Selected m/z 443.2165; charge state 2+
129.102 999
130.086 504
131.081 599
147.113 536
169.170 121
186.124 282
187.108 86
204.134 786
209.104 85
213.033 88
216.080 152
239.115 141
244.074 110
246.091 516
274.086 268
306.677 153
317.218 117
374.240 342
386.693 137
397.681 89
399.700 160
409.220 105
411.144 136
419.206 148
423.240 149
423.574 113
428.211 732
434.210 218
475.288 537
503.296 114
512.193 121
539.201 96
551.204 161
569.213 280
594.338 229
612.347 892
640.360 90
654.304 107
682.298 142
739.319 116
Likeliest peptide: (+26)-SC(cam)HTGLGK
ID confidence: 0.90
Modified residues: an acetaldehyde adduct on the N-terminus and carbamidomethylation on C2
Bond coverage: 7 of 7
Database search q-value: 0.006
Fragment matches:
y1-H2O 129.10
y1-NH3 130.09
y1 147.11
y2-H2O 186.12
y2-NH3 187.11
y2 204.13
internal-HT 239.12
a2 246.09
b2 274.09
y6²⁺ 306.68
y3 317.22
y4 374.24
y7²⁺ 386.69
internal-HTGL 409.22
b3 411.14
p-H2O²⁺ 434.21
y5 475.29
b4 512.19
b5-H2O 551.20
b5 569.21
y6-H2O 594.34
y6 612.35
a6 654.30
b6 682.30
b7 739.32

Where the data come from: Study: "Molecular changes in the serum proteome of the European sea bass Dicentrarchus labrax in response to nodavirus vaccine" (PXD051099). Origin (species): Dicentrarchus labrax. Serum proteins run briefly into SDS-PAGE, excised as a single band, trypsin digested; peptides separated by reverse-phase nanoLC (Vanquish Neo) and analysed label-free on an Orbitrap Exploris 480. Conditions of this sample: material: blood serum. The enzyme used for digestion was trypsin. Acquisition was done on Orbitrap Exploris 480.